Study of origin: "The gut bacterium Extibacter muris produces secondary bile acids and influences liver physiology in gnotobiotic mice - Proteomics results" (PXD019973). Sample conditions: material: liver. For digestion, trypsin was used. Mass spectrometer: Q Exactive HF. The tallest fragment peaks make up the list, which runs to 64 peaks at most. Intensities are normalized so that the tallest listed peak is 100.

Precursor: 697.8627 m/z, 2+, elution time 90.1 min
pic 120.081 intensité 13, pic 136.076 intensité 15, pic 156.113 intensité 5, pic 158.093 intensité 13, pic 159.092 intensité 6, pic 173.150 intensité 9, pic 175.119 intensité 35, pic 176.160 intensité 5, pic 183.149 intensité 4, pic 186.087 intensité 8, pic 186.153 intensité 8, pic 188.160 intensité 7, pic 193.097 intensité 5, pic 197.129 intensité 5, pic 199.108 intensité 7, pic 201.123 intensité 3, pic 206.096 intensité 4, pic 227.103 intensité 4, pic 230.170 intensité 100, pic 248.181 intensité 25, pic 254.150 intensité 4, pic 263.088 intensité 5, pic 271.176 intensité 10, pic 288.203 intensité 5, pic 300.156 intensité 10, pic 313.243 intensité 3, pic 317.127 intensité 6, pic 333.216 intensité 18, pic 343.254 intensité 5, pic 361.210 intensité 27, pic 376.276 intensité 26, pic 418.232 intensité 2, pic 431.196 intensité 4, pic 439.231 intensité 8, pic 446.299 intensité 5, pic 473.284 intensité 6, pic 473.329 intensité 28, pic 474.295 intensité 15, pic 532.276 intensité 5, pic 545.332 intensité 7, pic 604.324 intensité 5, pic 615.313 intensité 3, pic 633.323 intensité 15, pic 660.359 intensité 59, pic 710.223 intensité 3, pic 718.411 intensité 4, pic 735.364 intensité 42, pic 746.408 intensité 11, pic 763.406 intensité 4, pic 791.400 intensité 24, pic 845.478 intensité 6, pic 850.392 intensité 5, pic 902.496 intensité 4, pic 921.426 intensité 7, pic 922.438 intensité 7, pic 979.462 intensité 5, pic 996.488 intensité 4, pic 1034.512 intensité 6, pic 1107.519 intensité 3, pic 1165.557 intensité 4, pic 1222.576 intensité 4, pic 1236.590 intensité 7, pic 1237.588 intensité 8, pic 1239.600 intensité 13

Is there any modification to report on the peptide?
Yes, the peptide is modified: a TMT 6/10/11-plex tag on the N-terminus.

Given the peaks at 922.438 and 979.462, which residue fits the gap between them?
gap=57.024; residue=glycine (G); residue mass=57.021

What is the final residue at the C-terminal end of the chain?
That is arginine (R).

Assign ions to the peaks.
175.119 = y1 +R, 288.203 = y2 +L, 473.284 = y4 +GQ, 604.324 = y5 +M, 735.364 = y6 +M, 850.392 = y7 +D, 921.426 = y8 +A, 1034.512 = y9 +L, 361.210 = b1 +(tmt)-M, 474.295 = b2 +L, 545.332 = b3 +A, 660.359 = b4 +D, 791.400 = b5 +M, 922.438 = b6 +M, 979.462 = b7 +G, 1107.519 = b8 +Q, 158.093 = y1-NH3, 271.176 = y2-NH3, 333.216 = a1, 446.299 = a2, 763.406 = a5, 186.087 = int. GQ, 263.088 = int. MM, 300.156 = int. LAD, 317.127 = int. MGQ, 431.196 = int. LADM, 230.170 = cleaved tag

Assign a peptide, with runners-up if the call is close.
(tmt)-MLADMMGQLR
Posterior probability: 99%

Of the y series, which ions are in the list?
y1, y2, y4, y5, y6, y7, y8 and y9.